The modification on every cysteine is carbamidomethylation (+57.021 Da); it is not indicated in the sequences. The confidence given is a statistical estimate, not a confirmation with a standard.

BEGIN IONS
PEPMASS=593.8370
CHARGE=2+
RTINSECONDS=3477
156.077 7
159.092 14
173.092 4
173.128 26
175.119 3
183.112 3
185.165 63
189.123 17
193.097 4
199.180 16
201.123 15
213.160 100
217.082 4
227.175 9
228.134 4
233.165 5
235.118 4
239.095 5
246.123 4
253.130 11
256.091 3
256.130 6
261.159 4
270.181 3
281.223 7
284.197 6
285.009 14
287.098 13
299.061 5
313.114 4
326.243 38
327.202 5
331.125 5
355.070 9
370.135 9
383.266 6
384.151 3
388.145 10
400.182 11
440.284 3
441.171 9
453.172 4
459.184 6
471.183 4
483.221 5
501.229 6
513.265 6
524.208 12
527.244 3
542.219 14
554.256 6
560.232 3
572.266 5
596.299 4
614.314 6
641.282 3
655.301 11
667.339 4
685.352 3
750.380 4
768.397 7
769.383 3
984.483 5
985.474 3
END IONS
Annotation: no ion series assigned
Peptide candidates: none found

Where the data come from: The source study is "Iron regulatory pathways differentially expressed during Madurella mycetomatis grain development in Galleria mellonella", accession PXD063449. Derived from Madurella mycetomatis. Recorded for this sample: strain: MM55; material: mycelia; treatment: iron limitation; time: 7 days; medium: iron-deplete yeast nitrogen base with glucose and glutamine, pH 6.5; extract: SDS lysate, FASP tryptic digest. The protein sample was treated with trypsin for digestion. MS instrument: Q Exactive | fragmentation: HCD.